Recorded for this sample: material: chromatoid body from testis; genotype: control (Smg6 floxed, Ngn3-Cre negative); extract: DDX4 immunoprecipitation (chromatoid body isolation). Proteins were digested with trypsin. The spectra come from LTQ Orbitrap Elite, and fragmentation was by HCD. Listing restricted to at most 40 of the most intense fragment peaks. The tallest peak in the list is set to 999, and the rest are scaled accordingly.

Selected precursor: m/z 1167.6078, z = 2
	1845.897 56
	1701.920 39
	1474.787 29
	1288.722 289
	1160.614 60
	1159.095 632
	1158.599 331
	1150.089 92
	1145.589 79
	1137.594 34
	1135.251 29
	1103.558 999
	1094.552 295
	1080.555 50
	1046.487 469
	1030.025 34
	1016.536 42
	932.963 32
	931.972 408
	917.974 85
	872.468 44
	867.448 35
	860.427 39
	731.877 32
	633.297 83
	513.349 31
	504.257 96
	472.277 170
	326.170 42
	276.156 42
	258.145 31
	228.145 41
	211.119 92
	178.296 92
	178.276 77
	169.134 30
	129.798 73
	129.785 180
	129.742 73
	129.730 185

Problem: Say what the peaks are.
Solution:
- 276.156: y2
- 472.277: y4
- 872.468: y8
- 1288.722: y11
- 1474.787: y13
- 1701.920: y15
- 228.145: b2
- 504.257: b4
- 633.297: b5
- 860.427: b7
- 1046.487: b9
- 731.877: b12²⁺
- 867.448: b15²⁺
- 931.972: b16²⁺
- 1030.025: b18²⁺
- 1094.552: b19²⁺
- 258.145: y2-H2O
- 211.119: b2-NH3
- 1845.897: b16-NH3
- 1158.599: precursor-H2O²⁺
- 1159.095: precursor-NH3²⁺
- 326.170: int EPV

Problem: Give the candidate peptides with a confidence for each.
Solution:
#1 ARFEELNADLFRGTLEPVEK: near certain, 99%

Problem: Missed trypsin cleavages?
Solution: Missed sites: 2, after R2 and R12.

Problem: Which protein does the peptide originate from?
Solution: Heat shock-related 70 kDa protein 2 (Hspa2, P17156), residues 303 to 322 (shared; other genes: 1).

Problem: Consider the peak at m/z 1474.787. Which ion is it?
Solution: The m/z 1474.787 peak is y13, meaning the last 13 residues (ADLFRGTLEPVEK), charge 1+.

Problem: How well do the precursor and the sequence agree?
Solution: By calculation the m/z is 1167.6081, which means an error of -0.2 ppm.